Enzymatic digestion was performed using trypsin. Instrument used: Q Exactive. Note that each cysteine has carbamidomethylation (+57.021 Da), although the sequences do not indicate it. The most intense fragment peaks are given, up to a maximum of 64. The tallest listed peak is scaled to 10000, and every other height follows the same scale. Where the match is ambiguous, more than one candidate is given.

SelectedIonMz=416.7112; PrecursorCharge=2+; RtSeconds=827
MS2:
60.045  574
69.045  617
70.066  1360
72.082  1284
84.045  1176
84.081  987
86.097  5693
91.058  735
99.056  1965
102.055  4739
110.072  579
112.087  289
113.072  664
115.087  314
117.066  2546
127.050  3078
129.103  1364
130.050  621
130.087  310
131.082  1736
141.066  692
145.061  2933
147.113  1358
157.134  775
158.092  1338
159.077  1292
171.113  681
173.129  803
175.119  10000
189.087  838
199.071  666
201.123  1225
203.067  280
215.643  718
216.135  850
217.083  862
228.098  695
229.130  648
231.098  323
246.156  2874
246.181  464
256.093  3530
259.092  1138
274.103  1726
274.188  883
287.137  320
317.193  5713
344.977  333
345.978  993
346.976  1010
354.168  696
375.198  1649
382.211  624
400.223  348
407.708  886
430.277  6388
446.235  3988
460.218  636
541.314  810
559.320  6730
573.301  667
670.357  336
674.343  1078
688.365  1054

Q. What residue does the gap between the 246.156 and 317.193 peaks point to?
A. The step is 71.037; alanine (A) has residue mass 71.037 and matches it.

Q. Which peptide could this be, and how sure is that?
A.
* GSEELAAR [99%]

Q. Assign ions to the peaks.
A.
60.045	imm. S
84.045	imm. E-H2O
86.097	imm. L/I
102.055	imm. E
112.087	imm. R-NH3
117.066	a2
127.050	b2-H2O
145.061	b2
158.092	y1-NH3
175.119	y1
189.087	int(SE-CO)
199.071	int(SE-H2O)
215.643	y4++
217.083	int(SE)
229.130	y2-NH3
231.098	int(EE-CO)
246.156	y2
256.093	b3-H2O
259.092	int(EE)
274.103	b3
317.193	y3
407.708	p-H2O++
430.277	y4
541.314	y5-H2O
559.320	y5
670.357	y6-H2O
688.365	y6

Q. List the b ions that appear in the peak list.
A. b2 and b3.

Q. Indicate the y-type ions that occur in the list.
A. y1, y2, y3, y4, y5 and y6.

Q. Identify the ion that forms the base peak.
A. The peak at m/z 175.119 is y1: the last residue (R), charge 1+.